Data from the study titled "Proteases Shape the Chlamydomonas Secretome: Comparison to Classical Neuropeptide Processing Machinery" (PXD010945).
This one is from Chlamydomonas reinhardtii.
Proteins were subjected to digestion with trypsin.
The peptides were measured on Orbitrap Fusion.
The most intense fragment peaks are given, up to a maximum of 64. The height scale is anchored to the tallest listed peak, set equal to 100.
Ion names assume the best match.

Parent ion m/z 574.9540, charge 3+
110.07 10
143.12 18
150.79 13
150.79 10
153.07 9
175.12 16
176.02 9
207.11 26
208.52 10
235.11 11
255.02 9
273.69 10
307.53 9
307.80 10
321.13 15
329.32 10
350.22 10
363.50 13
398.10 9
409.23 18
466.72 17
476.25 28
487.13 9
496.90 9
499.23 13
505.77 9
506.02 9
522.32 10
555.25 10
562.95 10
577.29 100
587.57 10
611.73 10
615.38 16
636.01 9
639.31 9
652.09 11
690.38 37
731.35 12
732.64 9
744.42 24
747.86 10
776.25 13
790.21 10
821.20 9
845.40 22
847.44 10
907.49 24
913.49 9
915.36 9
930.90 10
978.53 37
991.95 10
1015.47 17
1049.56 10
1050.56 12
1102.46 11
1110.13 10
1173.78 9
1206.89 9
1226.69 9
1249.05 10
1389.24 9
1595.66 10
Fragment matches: {"y1": 175.12, "y4": 476.25, "y5": 577.29, "y6": 690.38, "b2": 235.11, "b6": 731.35, "b7": 845.40, "b8(2+)": 466.72, "b9-H2O": 1015.47, "a2": 207.11, "immonium H": 110.07}
Candidate sequences:
  SFVHM(ox)LNSTLTATER (99%)
Elemental formula: C73H119N21O25S
Calculated monoisotopic mass: 1721.8407 Da
Error: -0.3 ppm
Matched intensity: 33%
Cleavages seen: 8 of 14
Taxon: Chlamydomonas reinhardtii